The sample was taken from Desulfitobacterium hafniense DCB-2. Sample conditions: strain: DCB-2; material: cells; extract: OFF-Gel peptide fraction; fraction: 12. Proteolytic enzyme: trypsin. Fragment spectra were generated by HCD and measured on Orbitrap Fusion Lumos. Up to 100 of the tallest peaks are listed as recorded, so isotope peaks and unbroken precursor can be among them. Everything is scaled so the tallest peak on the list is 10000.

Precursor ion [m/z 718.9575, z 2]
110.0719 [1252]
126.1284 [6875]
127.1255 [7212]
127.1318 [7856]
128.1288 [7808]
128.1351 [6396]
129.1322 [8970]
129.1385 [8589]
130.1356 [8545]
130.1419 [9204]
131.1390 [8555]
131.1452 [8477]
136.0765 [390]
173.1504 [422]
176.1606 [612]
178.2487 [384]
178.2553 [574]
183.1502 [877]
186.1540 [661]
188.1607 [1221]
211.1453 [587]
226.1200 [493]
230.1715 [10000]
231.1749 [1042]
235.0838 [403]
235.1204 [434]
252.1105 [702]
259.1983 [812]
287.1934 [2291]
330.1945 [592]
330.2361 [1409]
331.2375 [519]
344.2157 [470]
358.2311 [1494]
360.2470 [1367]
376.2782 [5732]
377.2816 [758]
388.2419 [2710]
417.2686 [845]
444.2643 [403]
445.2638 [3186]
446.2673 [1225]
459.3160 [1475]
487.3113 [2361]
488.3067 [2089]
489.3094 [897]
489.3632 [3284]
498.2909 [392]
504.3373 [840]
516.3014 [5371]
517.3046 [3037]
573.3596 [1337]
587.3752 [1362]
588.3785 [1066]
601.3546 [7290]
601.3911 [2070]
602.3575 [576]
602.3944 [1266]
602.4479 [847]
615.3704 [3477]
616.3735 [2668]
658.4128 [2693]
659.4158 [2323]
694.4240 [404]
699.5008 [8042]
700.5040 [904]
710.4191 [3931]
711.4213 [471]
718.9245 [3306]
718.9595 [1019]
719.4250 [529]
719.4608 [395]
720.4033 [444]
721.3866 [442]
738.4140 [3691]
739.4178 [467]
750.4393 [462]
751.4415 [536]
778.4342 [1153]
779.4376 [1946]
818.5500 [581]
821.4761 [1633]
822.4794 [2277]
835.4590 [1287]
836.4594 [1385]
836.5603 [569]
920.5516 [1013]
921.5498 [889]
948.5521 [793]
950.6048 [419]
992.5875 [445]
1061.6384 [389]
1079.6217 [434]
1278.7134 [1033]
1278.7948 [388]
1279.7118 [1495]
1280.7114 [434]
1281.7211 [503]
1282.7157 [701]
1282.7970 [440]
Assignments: y1 +K[+229.1629] = 376.2782 | y2 +L = 489.3632 | y3 +I = 602.4479 | y4 +P = 699.5008 | y5 +H = 836.5603 | y6 +N = 950.6048 | b1 +[+229.1629]-G = 287.1934 | b2 +T = 388.2419 | b3 +V = 487.3113 | b4 +N = 601.3546 | b5 +H = 738.4140 | b7 +PI = 948.5521 | b8 +L = 1061.6384 | b5-NH3 = 721.3866 | a1 = 259.1983 | a2 = 360.2470 | a3 = 459.3160 | a4 = 573.3596 | a5 = 710.4191 | a7 = 920.5516 | p 2+ = 718.9595 | imm(H) = 110.0719 | cleaved tag = 230.1715 | reporter = 126.1284 | reporter = 127.1255 | reporter = 127.1318 | reporter = 128.1288 | reporter = 128.1351 | reporter = 129.1322 | reporter = 129.1385 | reporter = 130.1356 | reporter = 130.1419 | reporter = 131.1390 | reporter = 131.1452 | cleaved tag 13C = 231.1749 | y1 13C = 377.2816 | b4 13C = 602.3575 | y4 13C = 700.5040 | a5 13C = 711.4213 | p 2+ 13C = 719.4608 | b5 13C = 739.4178 | a7 13C = 921.5498
Call: [+229.1629]-GTVNHPILK[+229.1629] - confident, 99%
Mods: a TMT 6/10/11-plex tag on the N-terminus and a TMT 6/10/11-plex tag on K9 | Molecular formula: C60[13C]8H115N15[15N]2O16 | Calculated monoisotopic mass: 1435.8917 Da | Share of listed intensity explained: 69% | Bonds covered: 8 of 8 | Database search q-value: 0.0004 | From protein: Nitrogen regulatory protein P-II (Dhaf_1144, B8G0Y8) | Organism: Desulfitobacterium hafniense | Residues whose order the peaks leave open: none